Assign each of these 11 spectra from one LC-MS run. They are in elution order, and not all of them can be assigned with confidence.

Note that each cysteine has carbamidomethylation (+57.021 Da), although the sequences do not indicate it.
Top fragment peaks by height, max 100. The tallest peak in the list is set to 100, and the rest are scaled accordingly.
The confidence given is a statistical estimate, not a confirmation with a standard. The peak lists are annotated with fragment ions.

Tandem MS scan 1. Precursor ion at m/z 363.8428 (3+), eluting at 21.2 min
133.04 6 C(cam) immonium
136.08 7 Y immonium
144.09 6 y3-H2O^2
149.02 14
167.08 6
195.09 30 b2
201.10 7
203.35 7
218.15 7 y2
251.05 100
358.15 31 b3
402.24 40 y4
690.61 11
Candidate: GHYIGCPSAK
Confidence: high, 90%
Calculated mass: 1088.5073 Da
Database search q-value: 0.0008
From protein: Nebulin (Neb, A0A571BF58)
Protein positions: 4499-4508
Organism: Mus musculus

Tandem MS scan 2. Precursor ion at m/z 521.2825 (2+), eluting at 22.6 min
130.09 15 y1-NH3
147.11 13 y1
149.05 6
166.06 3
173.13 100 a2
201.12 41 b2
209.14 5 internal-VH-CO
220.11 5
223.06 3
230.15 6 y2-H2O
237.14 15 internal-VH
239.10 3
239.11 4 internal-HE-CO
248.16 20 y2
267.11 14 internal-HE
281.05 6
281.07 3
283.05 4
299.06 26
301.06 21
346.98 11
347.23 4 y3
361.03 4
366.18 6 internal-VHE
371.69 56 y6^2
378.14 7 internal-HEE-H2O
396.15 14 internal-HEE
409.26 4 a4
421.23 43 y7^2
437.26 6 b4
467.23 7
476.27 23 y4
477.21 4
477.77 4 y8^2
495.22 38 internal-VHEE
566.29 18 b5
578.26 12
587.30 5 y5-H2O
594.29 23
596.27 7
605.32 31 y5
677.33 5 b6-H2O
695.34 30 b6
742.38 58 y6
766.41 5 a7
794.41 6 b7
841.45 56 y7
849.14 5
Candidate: SIVHEEVTK
Confidence: very high, 99%
Calculated mass: 1040.5502 Da
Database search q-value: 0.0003
From protein: Titin (Ttn, A2ASS6)
Protein positions: 34808-34816
Organism: Mus musculus

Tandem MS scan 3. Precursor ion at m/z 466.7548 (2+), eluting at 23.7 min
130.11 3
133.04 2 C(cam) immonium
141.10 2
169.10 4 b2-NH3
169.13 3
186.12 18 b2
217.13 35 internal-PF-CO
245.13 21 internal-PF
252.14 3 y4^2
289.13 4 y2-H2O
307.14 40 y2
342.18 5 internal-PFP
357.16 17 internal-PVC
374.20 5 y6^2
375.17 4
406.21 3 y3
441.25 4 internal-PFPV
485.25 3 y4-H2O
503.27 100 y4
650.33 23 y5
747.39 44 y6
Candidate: GKPFPVCK
Confidence: very high, 99%
Calculated mass: 931.4950 Da
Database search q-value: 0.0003
From protein: Titin (Ttn, A2ASS6)
Protein positions: 31951-31958
Organism: Mus musculus

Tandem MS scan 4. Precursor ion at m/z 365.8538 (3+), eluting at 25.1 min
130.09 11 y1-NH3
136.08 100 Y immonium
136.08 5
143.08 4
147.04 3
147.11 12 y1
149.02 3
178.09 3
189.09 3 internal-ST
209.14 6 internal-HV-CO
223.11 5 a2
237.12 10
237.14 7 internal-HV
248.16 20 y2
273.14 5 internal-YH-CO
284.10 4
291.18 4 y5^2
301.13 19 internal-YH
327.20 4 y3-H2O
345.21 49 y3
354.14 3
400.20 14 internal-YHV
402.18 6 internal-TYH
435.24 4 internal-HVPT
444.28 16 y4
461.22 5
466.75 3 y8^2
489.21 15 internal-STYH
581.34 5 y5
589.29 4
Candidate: YSTYHVPTK
Confidence: very high, 99%
Calculated mass: 1094.5397 Da
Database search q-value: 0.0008
From protein: Titin (Ttn, A2ASS6)
Protein positions: 33949-33957
Organism: Mus musculus

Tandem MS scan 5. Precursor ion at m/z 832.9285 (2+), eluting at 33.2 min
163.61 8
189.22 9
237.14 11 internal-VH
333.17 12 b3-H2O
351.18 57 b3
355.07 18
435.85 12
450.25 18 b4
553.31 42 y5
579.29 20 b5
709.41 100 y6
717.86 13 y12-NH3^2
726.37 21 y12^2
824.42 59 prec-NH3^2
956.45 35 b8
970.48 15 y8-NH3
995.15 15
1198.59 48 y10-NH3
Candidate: NVHVEVYDRPSPPR
Confidence: high, 90%
Calculated mass: 1663.8431 Da
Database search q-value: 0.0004
From protein: Titin (Ttn, A2ASS6)
Protein positions: 17278-17291
Organism: Mus musculus

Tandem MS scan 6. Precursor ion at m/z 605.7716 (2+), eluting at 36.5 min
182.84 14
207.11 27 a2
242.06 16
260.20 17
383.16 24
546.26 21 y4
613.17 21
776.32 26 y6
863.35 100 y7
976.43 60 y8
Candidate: FSLSDDQNER
Confidence: high, 90%
Calculated mass: 1209.5262 Da
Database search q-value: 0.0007
From protein: Microtubule-associated protein (Map4, A0A0G2JFH2)
Protein positions: 950-959
Organism: Mus musculus

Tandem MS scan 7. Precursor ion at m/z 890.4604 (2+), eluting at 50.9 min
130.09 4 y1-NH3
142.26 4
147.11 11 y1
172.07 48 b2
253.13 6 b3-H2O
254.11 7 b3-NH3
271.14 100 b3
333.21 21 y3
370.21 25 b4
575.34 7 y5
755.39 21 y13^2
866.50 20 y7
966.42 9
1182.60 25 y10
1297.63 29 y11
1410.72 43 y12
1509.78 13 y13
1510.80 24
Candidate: NGVVLDSNDKYEISVK
Confidence: very high, 99%
Calculated mass: 1778.9050 Da
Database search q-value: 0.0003
From protein: Titin (Ttn, A2ASS6)
Protein positions: 2749-2764
Organism: Mus musculus

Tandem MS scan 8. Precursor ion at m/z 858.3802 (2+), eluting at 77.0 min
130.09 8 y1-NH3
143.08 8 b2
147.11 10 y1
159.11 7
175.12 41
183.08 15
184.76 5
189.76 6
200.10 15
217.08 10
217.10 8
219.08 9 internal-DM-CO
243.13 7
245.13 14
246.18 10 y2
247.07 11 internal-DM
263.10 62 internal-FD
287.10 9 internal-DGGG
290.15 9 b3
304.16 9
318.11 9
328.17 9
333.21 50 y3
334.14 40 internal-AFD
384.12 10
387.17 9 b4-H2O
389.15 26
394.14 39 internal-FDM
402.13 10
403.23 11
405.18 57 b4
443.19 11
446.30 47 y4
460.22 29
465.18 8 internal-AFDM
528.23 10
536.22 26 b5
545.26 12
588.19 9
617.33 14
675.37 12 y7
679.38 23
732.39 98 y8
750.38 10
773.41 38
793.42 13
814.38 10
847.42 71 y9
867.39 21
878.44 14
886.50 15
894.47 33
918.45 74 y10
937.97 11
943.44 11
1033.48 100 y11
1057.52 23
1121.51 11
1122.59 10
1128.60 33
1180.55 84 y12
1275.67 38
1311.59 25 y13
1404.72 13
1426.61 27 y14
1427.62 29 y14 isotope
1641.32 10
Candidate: AAFDMFDADGGGDISVK
Confidence: very high, 99%
Calculated mass: 1714.7509 Da
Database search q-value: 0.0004
From protein: Troponin C, skeletal muscle (Tnnc2, P20801)
Protein positions: 22-38
Organism: Mus musculus

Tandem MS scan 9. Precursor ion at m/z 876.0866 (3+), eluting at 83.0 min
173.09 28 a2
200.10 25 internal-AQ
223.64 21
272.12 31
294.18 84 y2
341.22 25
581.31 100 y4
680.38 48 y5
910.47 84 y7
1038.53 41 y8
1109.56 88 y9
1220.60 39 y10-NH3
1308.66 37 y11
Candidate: AEVGNSATLSCEVAQAQTEVTWFK
Confidence: high, 90%
Calculated mass: 2625.2381 Da
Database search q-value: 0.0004
From protein: Obscurin (Obscn, A2AAJ9)
Protein positions: 1151-1174
Organism: Mus musculus

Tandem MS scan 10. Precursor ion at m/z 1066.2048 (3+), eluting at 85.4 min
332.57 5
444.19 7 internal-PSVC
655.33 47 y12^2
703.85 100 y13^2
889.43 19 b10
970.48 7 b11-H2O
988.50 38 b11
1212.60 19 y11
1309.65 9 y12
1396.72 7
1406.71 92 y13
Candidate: VLSGSSSEAAVPSVCFLVPPPNQEAQEAVAR
Confidence: low, 60%

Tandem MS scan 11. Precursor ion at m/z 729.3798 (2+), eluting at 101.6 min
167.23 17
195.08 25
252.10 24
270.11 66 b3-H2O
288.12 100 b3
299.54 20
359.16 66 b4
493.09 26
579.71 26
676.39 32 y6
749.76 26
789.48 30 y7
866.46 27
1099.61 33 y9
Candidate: (+42.01)-STGAFYISSLLEK
Confidence: high, 90%
Calculated mass: 1456.7450 Da
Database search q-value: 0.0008
From protein: Cullin-associated NEDD8-dissociated protein 2 (Cand2, Q6ZQ73)
Protein positions: 2-14
Organism: Mus musculus

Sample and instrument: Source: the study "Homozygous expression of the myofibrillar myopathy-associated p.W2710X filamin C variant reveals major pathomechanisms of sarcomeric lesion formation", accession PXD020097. In terms of species, the sample is from Mus musculus. Sample details: material: soleus muscle fiber sarcoplasm, laser-microdissected; extract: tryptic digest. The proteins had been digested by trypsin. Acquired on Q Exactive.